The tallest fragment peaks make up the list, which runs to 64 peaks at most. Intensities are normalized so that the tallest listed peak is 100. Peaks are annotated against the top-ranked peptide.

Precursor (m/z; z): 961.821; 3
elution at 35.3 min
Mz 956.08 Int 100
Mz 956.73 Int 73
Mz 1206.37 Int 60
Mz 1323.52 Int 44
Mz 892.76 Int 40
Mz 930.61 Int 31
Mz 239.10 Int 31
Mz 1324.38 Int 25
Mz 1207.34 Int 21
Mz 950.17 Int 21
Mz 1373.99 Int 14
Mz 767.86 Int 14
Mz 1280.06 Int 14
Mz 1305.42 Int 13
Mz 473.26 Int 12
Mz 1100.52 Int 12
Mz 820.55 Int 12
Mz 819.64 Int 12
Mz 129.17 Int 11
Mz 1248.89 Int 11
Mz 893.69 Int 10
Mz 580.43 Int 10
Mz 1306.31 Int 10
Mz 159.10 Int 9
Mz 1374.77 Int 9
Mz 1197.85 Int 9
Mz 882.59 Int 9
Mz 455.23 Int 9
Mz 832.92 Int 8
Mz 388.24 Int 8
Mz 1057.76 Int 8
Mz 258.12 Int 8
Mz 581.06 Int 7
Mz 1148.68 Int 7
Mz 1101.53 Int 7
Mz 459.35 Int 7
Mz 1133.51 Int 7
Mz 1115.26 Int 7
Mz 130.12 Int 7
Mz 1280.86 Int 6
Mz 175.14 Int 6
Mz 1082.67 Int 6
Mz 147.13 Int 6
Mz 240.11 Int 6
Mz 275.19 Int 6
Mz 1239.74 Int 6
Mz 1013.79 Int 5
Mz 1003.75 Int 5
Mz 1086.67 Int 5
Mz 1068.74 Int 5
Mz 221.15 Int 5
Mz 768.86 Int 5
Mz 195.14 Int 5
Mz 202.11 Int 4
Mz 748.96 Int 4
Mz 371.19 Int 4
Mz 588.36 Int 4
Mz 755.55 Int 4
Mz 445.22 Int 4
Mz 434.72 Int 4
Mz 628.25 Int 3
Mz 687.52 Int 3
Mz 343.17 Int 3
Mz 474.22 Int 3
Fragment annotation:
- y1, 147.13
- y2, 275.19
- y3, 388.24
- y4, 459.35
- y5, 588.36
- y16++, 892.76
- y17++, 950.17
- y19++, 1057.76
- y22++, 1206.37
- y23++, 1280.06
- y24++, 1323.52
- y24+++, 882.59
- y25++, 1373.99
- b2, 239.10
- b4, 473.26
- b10, 1100.52
- b14++, 755.55
- b23++, 1248.89
- b23+++, 832.92
- b24++, 1305.42
- y1-H2O, 129.17
- y2-NH3, 258.12
- y3-NH3, 371.19
- b2-H2O, 221.15
- b4-H2O, 455.23
- b10-H2O, 1082.67
- b23-H2O++, 1239.74
- a4, 445.22
- y15-H2O++ or b15++, 819.64
- precursor-H2O+++, 956.08
- b4 13C, 474.22
- b10 13C, 1101.53
Sequence: HTSFPSLSQDKPSPERTLASEEALQK (confidence 98%)
Modified residues: none | Elemental formula: C124H199N35O44 | Calculated monoisotopic mass: 2882.4410 Da | Explained intensity: 60% | Bond coverage: 13 of 25 | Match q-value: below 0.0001 | Protein match: Mitochondrial fission regulator 1 (Mtfr1, Q99MB2) | Precursor neutral mass: 2882.441 Da | Order not shown by the fragments: P5-L7, S8-Q9, K11-P14, E15-E21

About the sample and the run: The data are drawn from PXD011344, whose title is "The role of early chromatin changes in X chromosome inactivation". The sample was obtained from Mus musculus. Sample details: strain: TX1072 female embryonic stem cell line or derived clone; material: embryonic stem cell nuclear extract; extract: anti-FLAG immunoprecipitation, on-bead digest. Peptides were generated by digestion with trypsin. Spectra from Orbitrap Fusion, fragmentation method HCD. Fragments were measured at unit resolution, so match them within 0.5 m/z.